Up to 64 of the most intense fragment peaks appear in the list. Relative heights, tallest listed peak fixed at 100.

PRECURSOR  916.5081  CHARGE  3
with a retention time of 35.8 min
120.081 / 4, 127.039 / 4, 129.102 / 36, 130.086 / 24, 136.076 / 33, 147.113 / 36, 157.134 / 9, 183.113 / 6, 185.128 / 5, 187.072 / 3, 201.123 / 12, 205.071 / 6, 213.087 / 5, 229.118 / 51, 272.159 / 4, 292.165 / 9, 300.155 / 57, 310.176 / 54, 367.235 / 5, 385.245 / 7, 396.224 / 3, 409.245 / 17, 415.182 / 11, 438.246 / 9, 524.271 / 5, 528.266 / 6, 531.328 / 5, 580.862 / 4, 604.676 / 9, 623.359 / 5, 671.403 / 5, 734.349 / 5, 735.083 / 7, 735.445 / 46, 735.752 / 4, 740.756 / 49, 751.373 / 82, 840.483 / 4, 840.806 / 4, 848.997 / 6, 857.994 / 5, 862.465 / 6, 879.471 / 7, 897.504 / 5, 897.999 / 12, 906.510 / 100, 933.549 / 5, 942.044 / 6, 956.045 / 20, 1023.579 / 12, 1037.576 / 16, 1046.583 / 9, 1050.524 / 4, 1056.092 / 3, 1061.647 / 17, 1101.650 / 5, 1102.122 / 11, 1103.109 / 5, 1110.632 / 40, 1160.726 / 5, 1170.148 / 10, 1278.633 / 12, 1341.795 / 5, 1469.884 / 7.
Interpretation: IDAIDPPSRPTDKPLRLPLQDVYK
Confidence: highly likely, 90%
Lower-ranked matches: none found
Mods: none | Elemental formula: C124H203N33O37 | Monoisotopic mass: 2746.5018 Da | Explained intensity: 54% | Neutral mass: 2746.502 Da | Specificity: one end was not made by the enzyme
Ions assigned: y1-H2O (129.102) | y1-NH3 (130.086) | imm Y (136.076) | y1 (147.113) | int. AI-CO (157.134) | int. AI (185.128) | int. DA (187.072) | a2 (201.123) | int. DP (213.087) | b2 (229.118) | a3 (272.159) | y2-H2O (292.165) | b3 (300.155) | y2 (310.176) | y3 (409.245) | int. DAID (415.182) | int. PPSR (438.246) | y4 (524.271) | b5 (528.266) | y11²⁺ (671.403) | y12²⁺ (735.445) | y7 (862.465) | y19-NH3²⁺ (1102.122) | y19²⁺ (1110.632) | b21²⁺ (1170.148) | b12 (1278.633) | y11 (1341.795) | y12 (1469.884)

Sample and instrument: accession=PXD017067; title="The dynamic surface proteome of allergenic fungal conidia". Protease for the digest: trypsin. What were the spectra measured on? Q Exactive.